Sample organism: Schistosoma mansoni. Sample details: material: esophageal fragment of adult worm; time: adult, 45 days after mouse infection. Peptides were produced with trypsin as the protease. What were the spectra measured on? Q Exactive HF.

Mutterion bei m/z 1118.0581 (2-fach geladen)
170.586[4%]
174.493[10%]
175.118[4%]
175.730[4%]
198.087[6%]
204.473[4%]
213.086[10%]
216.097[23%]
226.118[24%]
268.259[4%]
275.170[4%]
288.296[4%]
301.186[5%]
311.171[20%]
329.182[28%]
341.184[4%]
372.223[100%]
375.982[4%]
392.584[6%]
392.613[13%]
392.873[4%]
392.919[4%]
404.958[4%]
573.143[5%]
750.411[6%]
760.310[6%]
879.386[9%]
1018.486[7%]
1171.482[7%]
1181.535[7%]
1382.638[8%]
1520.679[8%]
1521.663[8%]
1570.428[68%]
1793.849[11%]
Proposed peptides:
* NTLIGINQSLDDSDTYIPQK: 90%
Mods: none; Calculated monoisotopic mass: 2234.1067 Da; Precursor error: -2.2 ppm; Backbone bonds with an ion: 6 of 19; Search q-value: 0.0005; Measured neutral mass: 2234.102 Da; Stretches of unproven order: N1-T2, G5-L10, D11-I17, Q19-K20
Peaks accounted for:
170.586[4%] [?]
174.493[10%] [?]
175.118[4%] [?]
175.730[4%] [?]
198.087[6%] [b2-H2O]
204.473[4%] [?]
213.086[10%] [?]
216.097[23%] [b2]
226.118[24%] [PQ internal]
268.259[4%] [?]
275.170[4%] [y2]
288.296[4%] [?]
301.186[5%] [a3]
311.171[20%] [b3-H2O]
329.182[28%] [b3]
341.184[4%] [?]
372.223[100%] [y3]
375.982[4%] [?]
392.584[6%] [?]
392.613[13%] [?]
392.873[4%] [?]
392.919[4%] [?]
404.958[4%] [?]
573.143[5%] [?]
750.411[6%] [?]
760.310[6%] [?]
879.386[9%] [?]
1018.486[7%] [?]
1171.482[7%] [?]
1181.535[7%] [y10]
1382.638[8%] [?]
1520.679[8%] [?]
1521.663[8%] [?]
1570.428[68%] [?]
1793.849[11%] [y16]